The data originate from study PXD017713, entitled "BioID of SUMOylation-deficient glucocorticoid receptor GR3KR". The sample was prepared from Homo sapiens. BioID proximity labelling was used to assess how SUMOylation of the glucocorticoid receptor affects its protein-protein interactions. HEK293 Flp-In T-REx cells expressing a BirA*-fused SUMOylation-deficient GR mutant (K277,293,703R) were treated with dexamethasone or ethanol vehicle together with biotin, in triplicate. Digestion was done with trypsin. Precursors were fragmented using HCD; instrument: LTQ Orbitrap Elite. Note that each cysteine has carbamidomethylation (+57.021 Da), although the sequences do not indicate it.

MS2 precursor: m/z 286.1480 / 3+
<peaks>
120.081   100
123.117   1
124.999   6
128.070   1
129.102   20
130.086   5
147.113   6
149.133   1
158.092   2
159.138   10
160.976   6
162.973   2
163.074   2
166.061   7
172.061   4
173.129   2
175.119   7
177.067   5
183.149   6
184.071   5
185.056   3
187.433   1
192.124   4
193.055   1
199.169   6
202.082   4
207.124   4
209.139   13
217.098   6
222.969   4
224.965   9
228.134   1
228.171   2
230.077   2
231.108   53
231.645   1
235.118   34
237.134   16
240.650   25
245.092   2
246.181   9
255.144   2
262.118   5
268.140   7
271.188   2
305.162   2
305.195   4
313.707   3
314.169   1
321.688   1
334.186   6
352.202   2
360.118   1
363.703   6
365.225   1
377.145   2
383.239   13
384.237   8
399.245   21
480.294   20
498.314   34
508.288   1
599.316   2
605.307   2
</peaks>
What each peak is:
| m/z | ion |
|---|---|
| 147.113 | y1 |
| 246.181 | y2 |
| 383.239 | y3 |
| 192.124 | y3++ |
| 480.294 | y4 |
| 240.650 | y4++ |
| 262.118 | b2 |
| 377.145 | b3 |
| 129.102 | y1-H2O |
| 130.086 | y1-NH3 |
| 228.171 | y2-H2O |
| 245.092 | b2-NH3 |
| 360.118 | b3-NH3 |
| 334.186 | PHV internal |
| 120.081 | immonium F |
Suggested sequence: FNDPHVK
Match confidence: 99%
Calculated mass: 855.4239 Da | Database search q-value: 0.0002 | From protein: U5 small nuclear ribonucleoprotein 200 kDa helicase (SNRNP200, O75643) | Protein positions: 1884-1890 | Observed mass: 855.422 Da | Order not fixed by the main ion series: F1-N2